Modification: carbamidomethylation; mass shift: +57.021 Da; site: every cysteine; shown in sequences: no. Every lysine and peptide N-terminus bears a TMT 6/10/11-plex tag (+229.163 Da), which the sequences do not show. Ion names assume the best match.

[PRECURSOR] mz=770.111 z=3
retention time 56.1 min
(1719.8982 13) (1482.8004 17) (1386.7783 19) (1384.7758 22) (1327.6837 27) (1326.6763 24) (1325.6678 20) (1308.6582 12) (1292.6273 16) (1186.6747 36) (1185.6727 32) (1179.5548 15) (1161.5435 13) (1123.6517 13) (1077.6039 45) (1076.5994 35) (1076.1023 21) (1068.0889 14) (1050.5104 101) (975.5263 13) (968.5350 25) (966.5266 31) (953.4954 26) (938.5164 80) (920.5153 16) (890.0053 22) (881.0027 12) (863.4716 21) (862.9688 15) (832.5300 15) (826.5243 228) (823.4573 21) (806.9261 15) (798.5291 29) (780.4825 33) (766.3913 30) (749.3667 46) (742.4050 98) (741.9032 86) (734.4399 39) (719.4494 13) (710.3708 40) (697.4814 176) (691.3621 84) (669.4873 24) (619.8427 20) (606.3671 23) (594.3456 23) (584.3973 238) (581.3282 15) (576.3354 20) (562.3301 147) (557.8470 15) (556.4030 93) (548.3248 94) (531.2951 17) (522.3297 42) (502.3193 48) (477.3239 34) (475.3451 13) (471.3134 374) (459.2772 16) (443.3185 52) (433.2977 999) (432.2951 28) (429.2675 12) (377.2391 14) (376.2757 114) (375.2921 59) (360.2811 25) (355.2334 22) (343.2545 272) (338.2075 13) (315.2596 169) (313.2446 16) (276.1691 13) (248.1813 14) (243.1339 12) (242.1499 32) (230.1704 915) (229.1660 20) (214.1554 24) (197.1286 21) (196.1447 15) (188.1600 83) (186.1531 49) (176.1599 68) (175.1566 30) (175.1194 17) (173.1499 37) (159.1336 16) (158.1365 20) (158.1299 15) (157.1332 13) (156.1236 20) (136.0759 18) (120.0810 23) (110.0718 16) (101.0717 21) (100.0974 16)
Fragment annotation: {"376.2757": "y1", "433.2977": "y2", "548.3248": "y3", "766.3913": "y4", "1123.6517": "y5", "562.3301": "y5^2+", "619.8427": "y6^2+", "1482.8004": "y8", "741.9032": "y8^2+", "862.9688": "y10^2+", "343.2545": "b1", "471.3134": "b2", "584.3973": "b3", "697.4814": "b4", "826.5243": "b5", "1185.6727": "b8", "881.0027": "b10^2+", "938.5164": "b11^2+", "531.2951": "y3-NH3", "749.3667": "y4-NH3", "315.2596": "a1", "443.3185": "a2", "556.4030": "a3", "669.4873": "a4", "798.5291": "a5", "214.1554": "int QL-CO", "242.1499": "int QL", "243.1339": "int LE", "355.2334": "int QLL", "576.3354": "int KW[Dioxidation]", "691.3621": "int DKW[Dioxidation]", "1050.5104": "int PFDKW[Dioxidation]D", "101.0717": "immonium Q", "120.0810": "immonium F", "230.1704": "tag ion", "742.4050": "y8^2+ isotope", "863.4716": "y10^2+ isotope", "1186.6747": "b8 isotope"}
Candidate: LQLLEPFDKW[Dioxidation]DGK
Chance of being right: 0.90
Also possible: none close
Theoretical neutral mass: 2307.3083 Da
Intensity explained: 76%
Bond coverage: 11 of 12
Precursor neutral mass: 2307.311 Da
Stretches of unproven order: P6-F7

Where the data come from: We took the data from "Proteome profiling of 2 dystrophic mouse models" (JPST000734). In terms of species, the sample is from Mus musculus. Recorded for this sample: strain: C57BL/6 background; material: tibialis anterior muscle; health: mixed: healthy and Duchenne muscular dystrophy models; time: 16 weeks of age; multiplexed genotypes: wild type, mdx, mdx52 (3 mice each); fraction: IEF fraction 53. The proteins had been digested by trypsin. How were the spectra acquired? On Q Exactive, using HCD.